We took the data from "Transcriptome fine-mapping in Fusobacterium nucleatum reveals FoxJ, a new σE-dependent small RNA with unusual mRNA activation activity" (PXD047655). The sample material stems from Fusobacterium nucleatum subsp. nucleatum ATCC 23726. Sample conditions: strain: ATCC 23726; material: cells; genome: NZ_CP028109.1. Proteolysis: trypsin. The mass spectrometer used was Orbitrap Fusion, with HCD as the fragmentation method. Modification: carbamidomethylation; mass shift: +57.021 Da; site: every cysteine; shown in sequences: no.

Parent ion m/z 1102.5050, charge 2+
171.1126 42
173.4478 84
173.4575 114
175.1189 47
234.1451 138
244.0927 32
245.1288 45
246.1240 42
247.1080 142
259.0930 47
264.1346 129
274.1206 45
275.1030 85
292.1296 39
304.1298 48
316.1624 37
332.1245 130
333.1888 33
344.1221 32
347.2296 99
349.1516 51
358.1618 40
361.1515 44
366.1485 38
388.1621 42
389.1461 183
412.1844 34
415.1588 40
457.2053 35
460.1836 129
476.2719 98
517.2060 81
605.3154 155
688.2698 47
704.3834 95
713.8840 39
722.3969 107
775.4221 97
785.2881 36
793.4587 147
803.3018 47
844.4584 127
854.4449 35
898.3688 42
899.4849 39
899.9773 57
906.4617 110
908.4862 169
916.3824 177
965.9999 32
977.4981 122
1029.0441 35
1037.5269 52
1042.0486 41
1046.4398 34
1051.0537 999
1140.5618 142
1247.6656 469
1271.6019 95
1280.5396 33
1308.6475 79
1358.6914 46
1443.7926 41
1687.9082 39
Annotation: 389.15 [b4-NH3], 916.38 [b10-NH3], 605.32 [y5], 1140.56 [y10], 234.15 [y2], 332.12 [b3-NH3], 264.13 [a2], 460.18 [b5-NH3], 977.50 [y9], 906.46 [y8], 347.23 [y3], 476.27 [y4], 775.42 [y7], 704.38 [y6], 1271.60 [y11], 275.10 [b2-NH3], 517.21 [b6-NH3], 349.15 [b3], 688.27 [b8-H2O], 259.09 [internal EE], 803.30 [b9-NH3], 274.12 [b2-H2O], 388.16 [b4-H2O], 171.11 [internal AV], 358.16 [internal VEE], 292.13 [b2], 366.15 [internal MYA], 1046.44 [b11-H2O], 1280.54 [b13-H2O], 344.12 [internal GGDN]
Shortlist:
1. QYGGAGGDNLMYAMAVEELSK | confident, 99%
Formula: C94H146N24O33S2
Mass error: +1.3 ppm
Share of listed intensity explained: 43%
Bonds covered: 12 of 20
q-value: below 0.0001
Protein: Acyl-CoA dehydrogenase, C-terminal domain protein (bcd2, D5RDU9)
Taxon: Fusobacterium nucleatum